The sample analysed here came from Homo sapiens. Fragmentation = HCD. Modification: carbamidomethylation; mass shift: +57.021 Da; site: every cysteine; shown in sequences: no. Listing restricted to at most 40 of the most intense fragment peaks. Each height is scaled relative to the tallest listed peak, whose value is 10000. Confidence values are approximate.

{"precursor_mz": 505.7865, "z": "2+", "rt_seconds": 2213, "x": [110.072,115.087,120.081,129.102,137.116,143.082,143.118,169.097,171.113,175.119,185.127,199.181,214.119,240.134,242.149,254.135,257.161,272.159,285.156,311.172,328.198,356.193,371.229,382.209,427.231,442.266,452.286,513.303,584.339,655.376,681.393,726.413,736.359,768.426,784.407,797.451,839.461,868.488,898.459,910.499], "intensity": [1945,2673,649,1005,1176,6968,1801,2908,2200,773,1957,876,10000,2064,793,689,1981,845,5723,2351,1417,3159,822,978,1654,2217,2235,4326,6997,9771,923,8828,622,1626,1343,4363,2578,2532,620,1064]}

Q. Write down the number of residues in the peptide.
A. The peptide has 12 residues.

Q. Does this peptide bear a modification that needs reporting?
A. No modification to report.

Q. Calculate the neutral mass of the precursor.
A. 1009.558 Da, from (m/z − 1.00728) × 2.

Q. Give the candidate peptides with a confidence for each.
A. AAAAAAAAAVPR, probability 90%

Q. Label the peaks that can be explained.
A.
175.119 → y1
328.198 → y7++
143.082 → b2
214.119 → b3
285.156 → b4
356.193 → b5
427.231 → b6
115.087 → a2
257.161 → a4
143.118 → int. AV-CO
171.113 → int. AV
242.149 → int. AAV

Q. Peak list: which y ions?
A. y1 and y7.

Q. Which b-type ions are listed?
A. b2, b3, b4, b5 and b6.